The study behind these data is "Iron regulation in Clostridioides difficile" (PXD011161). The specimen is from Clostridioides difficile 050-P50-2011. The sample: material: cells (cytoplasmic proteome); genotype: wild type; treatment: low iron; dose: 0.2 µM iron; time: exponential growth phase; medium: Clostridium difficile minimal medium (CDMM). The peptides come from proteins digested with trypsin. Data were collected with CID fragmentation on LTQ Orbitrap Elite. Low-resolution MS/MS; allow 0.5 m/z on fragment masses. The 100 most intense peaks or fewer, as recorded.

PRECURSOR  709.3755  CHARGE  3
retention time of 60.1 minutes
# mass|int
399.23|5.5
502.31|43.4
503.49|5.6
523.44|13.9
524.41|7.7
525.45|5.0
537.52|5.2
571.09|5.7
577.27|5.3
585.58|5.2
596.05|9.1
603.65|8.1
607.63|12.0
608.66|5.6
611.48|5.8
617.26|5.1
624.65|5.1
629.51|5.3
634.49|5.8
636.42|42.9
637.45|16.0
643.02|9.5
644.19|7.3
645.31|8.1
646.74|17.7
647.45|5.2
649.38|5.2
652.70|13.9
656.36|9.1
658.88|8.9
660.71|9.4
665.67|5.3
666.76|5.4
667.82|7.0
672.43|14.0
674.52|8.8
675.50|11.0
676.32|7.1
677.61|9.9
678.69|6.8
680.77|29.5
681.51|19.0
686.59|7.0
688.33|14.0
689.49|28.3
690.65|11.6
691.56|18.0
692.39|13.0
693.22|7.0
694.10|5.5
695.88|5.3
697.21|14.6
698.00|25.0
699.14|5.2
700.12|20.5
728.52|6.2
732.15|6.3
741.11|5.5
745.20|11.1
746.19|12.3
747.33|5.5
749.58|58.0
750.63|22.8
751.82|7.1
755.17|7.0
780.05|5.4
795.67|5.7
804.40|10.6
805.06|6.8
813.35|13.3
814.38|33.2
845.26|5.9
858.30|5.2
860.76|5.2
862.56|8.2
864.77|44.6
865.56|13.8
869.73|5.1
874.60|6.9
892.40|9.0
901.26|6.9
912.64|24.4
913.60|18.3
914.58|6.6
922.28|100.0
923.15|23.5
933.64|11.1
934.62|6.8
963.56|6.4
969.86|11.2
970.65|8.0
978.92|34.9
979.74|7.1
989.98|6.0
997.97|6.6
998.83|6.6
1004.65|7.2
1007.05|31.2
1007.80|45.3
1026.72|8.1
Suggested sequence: IGIDTEKTQNNYILFTGAK (prob. 99%)
Modifications: none | Calculated mass: 2125.1055 Da | Precursor error: -0.4 ppm | Share of listed intensity explained: 38% | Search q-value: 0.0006 | Neutral mass: 2125.105 Da | Residues the ladder does not order: K7-N10, F15-K19
What each peak is:
y16 2+: 922.28
y7: 749.58
y15 2+: 864.77
y6: 636.42
y17 2+: 978.92
y14 2+: 814.38
y18 2+: 1007.05
b12 2+: 689.49
y8: 912.64
y7 isotope: 750.63
y8 isotope: 913.60
y6 isotope: 637.45
y5: 523.44
b13 2+: 746.19
y9: 1026.72
b4: 399.23
b6: 629.51